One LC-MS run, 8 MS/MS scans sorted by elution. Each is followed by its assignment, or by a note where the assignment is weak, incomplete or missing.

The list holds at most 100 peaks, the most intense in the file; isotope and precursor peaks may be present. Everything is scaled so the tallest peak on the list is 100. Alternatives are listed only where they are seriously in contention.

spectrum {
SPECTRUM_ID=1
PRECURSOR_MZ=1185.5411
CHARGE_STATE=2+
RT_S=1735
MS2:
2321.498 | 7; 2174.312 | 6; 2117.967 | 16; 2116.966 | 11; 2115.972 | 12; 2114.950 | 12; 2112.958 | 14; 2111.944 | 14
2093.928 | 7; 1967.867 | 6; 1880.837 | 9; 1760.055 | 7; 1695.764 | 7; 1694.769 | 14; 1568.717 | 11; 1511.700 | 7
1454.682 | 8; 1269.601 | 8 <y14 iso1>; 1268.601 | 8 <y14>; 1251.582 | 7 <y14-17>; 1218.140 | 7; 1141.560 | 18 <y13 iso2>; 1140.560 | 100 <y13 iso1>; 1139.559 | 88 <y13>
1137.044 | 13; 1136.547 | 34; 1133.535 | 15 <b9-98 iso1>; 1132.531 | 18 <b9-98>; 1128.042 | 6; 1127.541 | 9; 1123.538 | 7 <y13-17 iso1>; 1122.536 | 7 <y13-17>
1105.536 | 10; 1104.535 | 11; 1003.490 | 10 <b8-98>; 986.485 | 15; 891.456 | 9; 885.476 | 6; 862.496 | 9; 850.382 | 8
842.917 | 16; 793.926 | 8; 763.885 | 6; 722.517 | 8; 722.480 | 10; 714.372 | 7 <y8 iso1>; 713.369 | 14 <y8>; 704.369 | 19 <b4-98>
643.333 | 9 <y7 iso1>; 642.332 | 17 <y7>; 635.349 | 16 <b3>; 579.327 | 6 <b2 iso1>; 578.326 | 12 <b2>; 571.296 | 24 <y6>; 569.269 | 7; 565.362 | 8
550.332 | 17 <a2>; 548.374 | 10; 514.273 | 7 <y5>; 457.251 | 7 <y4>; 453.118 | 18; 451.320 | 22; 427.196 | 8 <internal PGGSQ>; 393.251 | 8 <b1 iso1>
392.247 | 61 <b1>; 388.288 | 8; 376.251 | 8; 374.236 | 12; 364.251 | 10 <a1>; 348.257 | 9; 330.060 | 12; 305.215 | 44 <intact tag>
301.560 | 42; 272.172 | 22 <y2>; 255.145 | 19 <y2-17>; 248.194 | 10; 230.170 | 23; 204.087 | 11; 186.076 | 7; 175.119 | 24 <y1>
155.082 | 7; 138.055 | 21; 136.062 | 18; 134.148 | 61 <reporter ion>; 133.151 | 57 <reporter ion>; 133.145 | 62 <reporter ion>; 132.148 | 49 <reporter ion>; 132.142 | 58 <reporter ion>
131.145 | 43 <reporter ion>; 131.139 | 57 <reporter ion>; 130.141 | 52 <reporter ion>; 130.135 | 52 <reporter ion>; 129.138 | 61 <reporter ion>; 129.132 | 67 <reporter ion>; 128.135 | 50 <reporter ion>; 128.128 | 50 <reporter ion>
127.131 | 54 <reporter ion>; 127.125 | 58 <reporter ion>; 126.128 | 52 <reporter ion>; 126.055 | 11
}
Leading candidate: [TMTpro]-SWGS[Phospho]GGGQEPGGSQAAGGGQPR as its M+1 isotope 0.99
Mods: a TMTpro tag on the N-terminus and phosphorylation on S4
Calculated monoisotopic mass: 2368.0518 Da
Bond coverage: 12 of 21
Species: Mus musculus

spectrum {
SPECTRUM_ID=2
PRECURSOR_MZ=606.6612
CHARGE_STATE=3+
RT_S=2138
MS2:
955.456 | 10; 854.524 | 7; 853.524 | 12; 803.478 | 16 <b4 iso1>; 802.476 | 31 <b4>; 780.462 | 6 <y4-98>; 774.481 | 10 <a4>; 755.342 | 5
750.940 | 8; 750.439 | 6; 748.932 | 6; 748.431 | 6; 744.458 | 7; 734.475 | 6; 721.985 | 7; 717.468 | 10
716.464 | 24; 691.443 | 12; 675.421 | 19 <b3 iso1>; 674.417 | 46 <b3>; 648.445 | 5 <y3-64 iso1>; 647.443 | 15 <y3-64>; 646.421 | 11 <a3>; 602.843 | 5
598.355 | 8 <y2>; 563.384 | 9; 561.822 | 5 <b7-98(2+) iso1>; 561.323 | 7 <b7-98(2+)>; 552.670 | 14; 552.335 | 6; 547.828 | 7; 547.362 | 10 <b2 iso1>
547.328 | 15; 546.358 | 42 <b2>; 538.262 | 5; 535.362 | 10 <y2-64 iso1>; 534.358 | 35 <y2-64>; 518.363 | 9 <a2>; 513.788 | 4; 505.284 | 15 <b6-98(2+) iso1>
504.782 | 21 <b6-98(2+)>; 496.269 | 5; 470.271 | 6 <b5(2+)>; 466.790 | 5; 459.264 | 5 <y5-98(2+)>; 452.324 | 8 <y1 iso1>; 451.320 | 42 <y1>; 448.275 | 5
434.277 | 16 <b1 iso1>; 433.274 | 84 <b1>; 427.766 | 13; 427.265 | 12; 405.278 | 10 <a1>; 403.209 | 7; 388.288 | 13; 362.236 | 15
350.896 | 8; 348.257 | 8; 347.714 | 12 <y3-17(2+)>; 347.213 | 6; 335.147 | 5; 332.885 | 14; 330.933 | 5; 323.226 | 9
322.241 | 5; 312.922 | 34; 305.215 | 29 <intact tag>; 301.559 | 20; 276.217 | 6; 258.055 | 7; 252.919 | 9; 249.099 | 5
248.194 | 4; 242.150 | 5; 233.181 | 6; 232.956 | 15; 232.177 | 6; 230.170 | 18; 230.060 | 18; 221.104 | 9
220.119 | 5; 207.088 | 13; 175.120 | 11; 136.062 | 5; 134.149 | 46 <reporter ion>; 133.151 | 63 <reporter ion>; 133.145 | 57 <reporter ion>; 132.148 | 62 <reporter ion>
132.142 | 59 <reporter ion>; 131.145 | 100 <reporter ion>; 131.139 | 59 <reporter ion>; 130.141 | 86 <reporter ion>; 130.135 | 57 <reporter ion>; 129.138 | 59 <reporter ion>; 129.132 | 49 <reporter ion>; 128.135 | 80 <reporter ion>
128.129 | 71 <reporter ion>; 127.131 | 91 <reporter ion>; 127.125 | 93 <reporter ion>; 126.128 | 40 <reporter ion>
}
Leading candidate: [TMTpro]-QLQQHS[Phospho]LM[Oxidation]K[TMTpro] as its M+1 isotope 0.99
Mods: a TMTpro tag on the N-terminus, phosphorylation on S6, oxidation on M8 and a TMTpro tag on K9
Calculated monoisotopic mass: 1815.9564 Da
Bond coverage: 7 of 8
Species: Mus musculus

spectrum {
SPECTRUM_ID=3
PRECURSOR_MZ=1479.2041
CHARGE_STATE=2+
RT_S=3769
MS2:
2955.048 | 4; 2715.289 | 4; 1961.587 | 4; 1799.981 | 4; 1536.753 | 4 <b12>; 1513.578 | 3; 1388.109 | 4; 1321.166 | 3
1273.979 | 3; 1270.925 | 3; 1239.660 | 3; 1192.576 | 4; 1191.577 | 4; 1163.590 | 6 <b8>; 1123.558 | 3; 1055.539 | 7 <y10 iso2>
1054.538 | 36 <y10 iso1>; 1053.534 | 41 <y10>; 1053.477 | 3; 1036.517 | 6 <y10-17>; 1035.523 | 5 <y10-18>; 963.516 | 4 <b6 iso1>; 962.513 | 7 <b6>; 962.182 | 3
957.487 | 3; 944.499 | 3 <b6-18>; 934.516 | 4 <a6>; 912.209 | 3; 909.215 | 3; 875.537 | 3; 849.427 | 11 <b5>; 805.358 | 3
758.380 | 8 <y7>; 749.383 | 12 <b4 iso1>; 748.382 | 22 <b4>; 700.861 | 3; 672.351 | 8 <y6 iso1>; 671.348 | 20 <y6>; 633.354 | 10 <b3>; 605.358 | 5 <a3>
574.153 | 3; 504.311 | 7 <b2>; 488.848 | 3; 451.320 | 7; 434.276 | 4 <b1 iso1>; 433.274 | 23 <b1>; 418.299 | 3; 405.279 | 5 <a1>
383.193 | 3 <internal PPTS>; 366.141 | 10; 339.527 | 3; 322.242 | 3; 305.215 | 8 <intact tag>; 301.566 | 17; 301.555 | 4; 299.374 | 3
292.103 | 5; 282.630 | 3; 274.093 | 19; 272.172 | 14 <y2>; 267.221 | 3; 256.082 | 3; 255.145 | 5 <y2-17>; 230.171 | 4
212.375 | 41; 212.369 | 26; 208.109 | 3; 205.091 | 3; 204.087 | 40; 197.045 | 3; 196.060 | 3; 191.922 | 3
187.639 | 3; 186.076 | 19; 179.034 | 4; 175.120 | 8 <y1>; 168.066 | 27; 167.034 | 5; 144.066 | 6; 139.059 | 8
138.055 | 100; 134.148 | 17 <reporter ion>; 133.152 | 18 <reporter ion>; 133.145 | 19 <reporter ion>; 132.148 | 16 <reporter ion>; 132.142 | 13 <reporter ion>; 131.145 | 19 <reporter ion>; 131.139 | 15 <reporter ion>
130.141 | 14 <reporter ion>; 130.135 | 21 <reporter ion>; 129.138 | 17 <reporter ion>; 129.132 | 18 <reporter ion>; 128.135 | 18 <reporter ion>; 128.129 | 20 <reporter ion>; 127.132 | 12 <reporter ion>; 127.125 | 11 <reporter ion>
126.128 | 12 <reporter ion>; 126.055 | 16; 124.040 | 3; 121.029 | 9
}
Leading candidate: [TMTpro]-QAEDTISNASSQLSS[Phospho]PPTSPQSSPR as its M+1 isotope 0.85; alternatively [TMTpro]-QAEDTISNASSQLS[Phospho]SPPTSPQSSPR as its M+1 isotope 0.10
Mods: a TMTpro tag on the N-terminus and phosphorylation on S15
Calculated monoisotopic mass: 2955.3783 Da
Bond coverage: 13 of 24
Species: Mus musculus

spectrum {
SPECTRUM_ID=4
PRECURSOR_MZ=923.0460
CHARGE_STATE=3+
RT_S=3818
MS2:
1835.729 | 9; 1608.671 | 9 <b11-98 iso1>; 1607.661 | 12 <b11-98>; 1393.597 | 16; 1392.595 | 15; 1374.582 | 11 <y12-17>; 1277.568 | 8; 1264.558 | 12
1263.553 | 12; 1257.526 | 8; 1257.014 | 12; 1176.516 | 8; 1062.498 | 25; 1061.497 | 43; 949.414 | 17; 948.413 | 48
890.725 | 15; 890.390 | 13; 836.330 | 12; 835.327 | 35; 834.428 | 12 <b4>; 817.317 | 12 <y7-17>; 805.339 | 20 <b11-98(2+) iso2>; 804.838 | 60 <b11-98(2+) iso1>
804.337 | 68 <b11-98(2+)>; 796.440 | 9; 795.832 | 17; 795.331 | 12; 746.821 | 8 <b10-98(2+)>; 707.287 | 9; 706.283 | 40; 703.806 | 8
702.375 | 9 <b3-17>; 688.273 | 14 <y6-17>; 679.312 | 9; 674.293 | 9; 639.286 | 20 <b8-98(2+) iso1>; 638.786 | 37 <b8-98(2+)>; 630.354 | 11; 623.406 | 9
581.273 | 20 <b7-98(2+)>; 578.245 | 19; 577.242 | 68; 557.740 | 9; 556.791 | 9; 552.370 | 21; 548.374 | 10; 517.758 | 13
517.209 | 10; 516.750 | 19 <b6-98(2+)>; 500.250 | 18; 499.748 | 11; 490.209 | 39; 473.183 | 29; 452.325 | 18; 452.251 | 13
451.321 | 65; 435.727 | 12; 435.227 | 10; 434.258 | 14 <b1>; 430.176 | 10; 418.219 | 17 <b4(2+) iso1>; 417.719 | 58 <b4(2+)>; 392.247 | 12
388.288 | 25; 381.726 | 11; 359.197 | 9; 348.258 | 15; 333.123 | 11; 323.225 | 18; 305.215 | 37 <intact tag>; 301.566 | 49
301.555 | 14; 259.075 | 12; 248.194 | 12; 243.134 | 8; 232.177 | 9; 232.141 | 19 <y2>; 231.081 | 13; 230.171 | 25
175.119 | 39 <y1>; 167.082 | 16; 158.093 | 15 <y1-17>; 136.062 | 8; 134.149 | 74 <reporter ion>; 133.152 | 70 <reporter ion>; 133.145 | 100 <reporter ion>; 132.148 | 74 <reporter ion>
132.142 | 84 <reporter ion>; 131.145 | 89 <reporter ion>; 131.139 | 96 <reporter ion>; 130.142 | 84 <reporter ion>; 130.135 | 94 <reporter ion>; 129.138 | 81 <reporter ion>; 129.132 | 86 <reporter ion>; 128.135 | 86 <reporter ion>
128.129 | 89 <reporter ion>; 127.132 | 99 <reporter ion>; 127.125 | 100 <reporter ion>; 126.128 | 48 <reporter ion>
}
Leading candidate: [TMTpro]-EREDES[Phospho]EDESDILEESPC[Carbamidomethyl]GR as its M+2 isotope 0.30

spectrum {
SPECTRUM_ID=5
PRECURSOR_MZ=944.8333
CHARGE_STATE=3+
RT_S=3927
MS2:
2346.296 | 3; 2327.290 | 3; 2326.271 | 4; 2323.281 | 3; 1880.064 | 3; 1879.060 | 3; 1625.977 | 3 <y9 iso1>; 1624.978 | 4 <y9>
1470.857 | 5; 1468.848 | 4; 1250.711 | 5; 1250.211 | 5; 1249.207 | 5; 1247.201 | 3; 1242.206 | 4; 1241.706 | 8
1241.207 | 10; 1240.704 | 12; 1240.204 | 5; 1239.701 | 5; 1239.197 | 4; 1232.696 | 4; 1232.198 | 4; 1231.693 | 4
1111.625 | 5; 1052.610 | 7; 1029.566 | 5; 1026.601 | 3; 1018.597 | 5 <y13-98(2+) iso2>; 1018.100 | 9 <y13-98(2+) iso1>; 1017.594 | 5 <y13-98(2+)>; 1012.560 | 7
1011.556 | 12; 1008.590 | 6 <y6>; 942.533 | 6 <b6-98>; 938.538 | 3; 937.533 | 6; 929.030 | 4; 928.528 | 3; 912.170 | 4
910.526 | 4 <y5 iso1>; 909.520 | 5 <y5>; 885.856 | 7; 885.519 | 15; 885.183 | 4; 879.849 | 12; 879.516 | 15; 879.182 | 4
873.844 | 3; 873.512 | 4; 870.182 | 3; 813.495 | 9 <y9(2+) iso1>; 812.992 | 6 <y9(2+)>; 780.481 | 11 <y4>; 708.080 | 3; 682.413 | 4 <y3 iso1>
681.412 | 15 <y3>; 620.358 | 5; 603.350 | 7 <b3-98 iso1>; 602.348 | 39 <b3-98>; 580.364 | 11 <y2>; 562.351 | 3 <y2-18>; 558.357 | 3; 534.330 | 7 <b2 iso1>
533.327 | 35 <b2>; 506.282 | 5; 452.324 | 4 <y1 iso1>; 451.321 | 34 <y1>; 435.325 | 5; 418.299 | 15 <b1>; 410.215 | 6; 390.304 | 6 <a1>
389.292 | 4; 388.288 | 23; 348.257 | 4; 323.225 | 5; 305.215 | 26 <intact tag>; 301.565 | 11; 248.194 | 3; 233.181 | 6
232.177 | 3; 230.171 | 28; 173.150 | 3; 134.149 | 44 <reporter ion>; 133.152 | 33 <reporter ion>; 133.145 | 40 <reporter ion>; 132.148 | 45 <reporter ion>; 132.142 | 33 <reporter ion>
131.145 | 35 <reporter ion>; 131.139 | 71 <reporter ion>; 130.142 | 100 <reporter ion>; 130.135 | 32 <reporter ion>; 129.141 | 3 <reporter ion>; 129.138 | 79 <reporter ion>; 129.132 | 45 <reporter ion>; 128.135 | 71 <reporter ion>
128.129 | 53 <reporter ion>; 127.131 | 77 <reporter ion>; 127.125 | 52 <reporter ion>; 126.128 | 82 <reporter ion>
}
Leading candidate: [TMTpro]-LDS[Phospho]PSRS[Phospho]PSK[TMTpro]VEVTEK[TMTpro] as its M+1 isotope 0.35; alternatively [TMTpro]-LDS[Phospho]PSRSPS[Phospho]K[TMTpro]VEVTEK[TMTpro] as its M+1 isotope 0.25; alternatively [TMTpro]-LDSPS[Phospho]RS[Phospho]PSK[TMTpro]VEVTEK[TMTpro] as its M+1 isotope 0.20; alternatively [TMTpro]-LDSPS[Phospho]RSPS[Phospho]K[TMTpro]VEVTEK[TMTpro] as its M+1 isotope 0.10
Species: Mus musculus

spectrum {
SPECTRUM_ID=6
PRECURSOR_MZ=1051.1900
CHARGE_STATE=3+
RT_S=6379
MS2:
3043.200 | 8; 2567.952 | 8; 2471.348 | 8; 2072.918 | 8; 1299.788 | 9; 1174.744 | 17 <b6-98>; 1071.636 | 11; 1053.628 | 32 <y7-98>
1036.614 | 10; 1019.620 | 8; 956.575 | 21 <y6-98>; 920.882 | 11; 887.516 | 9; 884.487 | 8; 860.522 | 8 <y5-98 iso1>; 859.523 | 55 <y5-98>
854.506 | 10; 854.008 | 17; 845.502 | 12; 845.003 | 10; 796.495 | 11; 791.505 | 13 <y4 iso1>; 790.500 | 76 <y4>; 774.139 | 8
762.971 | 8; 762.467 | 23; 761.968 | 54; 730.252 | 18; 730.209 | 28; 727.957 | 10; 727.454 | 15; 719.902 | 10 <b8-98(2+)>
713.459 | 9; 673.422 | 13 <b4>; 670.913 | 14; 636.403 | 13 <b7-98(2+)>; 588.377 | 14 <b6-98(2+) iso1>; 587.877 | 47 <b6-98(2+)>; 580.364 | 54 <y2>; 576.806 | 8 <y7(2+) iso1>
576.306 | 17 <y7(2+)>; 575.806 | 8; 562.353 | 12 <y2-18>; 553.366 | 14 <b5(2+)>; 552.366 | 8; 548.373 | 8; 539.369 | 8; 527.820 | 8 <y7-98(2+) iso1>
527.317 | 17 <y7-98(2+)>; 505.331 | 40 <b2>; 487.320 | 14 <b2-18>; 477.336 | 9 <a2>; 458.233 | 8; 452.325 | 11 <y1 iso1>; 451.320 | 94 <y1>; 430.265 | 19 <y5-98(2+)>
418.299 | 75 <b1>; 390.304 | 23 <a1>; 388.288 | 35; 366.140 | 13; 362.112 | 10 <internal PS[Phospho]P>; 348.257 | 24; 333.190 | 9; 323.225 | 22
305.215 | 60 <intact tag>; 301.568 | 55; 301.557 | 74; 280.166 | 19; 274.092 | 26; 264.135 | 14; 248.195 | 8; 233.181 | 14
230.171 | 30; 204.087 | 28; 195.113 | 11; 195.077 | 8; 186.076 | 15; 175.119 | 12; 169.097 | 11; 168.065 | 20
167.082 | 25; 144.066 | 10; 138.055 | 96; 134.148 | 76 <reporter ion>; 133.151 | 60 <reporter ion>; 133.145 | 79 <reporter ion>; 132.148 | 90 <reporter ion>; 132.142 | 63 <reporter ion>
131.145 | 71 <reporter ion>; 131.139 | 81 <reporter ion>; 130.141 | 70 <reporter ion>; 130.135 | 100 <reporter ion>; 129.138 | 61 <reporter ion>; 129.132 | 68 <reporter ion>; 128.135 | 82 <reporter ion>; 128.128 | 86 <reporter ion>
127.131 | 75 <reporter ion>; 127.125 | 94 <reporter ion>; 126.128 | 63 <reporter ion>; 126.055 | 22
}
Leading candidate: [TMTpro]-LSPAK[TMTpro]S[Phospho]PS[Phospho]LSPS[Phospho]PPS[Phospho]PIEK[TMTpro] 0.45; alternatively [TMTpro]-LSPAK[TMTpro]S[Phospho]PS[Phospho]LS[Phospho]PSPPS[Phospho]PIEK[TMTpro] 0.35; alternatively [TMTpro]-LSPAK[TMTpro]S[Phospho]PSLS[Phospho]PS[Phospho]PPS[Phospho]PIEK[TMTpro] 0.20
Species: Mus musculus

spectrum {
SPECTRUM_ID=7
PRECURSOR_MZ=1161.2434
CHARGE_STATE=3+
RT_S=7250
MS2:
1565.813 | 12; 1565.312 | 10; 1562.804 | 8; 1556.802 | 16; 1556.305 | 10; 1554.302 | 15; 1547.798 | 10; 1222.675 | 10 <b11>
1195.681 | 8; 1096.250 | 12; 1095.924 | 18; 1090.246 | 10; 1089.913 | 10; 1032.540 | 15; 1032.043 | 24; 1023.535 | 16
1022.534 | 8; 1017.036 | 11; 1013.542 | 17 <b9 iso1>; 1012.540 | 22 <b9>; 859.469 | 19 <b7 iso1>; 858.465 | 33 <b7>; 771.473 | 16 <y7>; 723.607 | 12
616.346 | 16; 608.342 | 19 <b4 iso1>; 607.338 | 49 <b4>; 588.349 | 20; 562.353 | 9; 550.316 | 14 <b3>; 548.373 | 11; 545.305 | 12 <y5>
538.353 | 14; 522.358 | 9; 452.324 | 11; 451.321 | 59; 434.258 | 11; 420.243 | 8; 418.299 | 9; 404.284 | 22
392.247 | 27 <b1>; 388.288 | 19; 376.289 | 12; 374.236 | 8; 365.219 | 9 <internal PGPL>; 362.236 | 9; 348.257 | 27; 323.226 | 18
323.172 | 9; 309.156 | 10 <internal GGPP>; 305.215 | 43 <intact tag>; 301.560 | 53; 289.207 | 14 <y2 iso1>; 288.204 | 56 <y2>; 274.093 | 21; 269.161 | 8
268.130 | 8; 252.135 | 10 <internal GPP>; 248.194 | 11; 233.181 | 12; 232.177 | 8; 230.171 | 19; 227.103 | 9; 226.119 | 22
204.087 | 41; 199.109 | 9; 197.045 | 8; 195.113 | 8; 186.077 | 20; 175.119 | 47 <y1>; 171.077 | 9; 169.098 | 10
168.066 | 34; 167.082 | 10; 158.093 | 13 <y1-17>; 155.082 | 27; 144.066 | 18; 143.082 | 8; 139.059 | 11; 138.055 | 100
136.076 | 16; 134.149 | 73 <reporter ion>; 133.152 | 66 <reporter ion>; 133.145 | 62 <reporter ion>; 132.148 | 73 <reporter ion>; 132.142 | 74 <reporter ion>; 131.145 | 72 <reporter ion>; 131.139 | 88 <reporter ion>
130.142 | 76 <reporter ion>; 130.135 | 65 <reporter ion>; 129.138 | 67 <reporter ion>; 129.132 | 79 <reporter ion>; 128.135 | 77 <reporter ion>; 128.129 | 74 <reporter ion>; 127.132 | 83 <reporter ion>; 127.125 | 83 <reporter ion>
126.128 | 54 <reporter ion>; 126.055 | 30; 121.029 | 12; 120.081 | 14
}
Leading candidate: [TMTpro]-STGGPPGPGPLPGPQGLSSSS[Phospho]GS[Phospho]RELLGAELR as its M+2 isotope 0.15; alternatively [TMTpro]-STGGPPGPGPLPGPQGLS[Phospho]S[Phospho]SSGSRELLGAELR as its M+2 isotope 0.10; alternatively [TMTpro]-STGGPPGPGPLPGPQGLS[Phospho]SS[Phospho]SGSRELLGAELR as its M+2 isotope 0.10; alternatively [TMTpro]-STGGPPGPGPLPGPQGLSSS[Phospho]SGS[Phospho]RELLGAELR as its M+2 isotope 0.10

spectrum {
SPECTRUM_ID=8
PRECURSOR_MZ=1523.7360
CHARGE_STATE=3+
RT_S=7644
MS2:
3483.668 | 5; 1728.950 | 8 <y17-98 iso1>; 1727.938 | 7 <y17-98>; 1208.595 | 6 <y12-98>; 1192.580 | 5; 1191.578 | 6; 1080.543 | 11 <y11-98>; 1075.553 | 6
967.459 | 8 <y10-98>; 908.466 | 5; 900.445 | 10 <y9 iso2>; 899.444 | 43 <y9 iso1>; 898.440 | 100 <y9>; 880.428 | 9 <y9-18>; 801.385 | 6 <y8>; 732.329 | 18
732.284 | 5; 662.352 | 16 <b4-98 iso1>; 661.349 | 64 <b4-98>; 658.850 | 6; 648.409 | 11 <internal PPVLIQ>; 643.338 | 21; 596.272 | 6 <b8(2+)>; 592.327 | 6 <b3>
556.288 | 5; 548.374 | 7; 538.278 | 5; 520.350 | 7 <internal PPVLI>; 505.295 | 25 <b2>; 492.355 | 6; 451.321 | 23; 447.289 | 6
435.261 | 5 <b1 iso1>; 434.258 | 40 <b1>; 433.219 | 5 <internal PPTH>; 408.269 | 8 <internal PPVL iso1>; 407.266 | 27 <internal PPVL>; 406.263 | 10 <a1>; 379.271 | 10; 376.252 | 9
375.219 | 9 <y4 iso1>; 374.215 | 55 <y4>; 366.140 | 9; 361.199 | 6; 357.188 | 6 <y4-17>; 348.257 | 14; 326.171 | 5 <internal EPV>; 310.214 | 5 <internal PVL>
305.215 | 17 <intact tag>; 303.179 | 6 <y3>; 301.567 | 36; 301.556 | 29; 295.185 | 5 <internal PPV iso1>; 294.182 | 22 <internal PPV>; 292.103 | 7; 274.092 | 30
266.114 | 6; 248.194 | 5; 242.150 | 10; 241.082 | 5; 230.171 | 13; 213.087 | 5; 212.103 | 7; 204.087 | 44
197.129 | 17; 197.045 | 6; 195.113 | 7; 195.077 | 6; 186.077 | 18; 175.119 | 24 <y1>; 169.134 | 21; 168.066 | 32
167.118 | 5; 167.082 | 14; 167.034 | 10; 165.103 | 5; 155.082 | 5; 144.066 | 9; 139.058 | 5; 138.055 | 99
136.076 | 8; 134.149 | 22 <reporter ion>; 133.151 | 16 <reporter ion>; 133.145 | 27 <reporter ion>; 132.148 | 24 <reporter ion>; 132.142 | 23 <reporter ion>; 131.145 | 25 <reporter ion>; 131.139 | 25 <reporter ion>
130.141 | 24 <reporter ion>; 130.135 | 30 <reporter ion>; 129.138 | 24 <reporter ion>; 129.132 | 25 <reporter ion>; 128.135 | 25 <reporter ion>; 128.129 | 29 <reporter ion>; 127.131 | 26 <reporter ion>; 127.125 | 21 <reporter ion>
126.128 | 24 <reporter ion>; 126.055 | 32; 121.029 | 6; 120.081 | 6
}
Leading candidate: [TMTpro]-EASS[Phospho]PPTHIQLQEEMEPVEGPAPPVLIQLS[Phospho]PPNTDAGAR as its M+2 isotope 0.90
Mods: a TMTpro tag on the N-terminus, phosphorylation on S4 and phosphorylation on S30
Calculated monoisotopic mass: 4566.1715 Da
Bond coverage: 9 of 38
Species: Mus musculus

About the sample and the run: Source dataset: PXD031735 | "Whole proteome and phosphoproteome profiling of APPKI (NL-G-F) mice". Organism of origin: Mus musculus. Sample conditions: material: brain. Cleaved with trypsin. These are HCD spectra acquired on Q Exactive HF.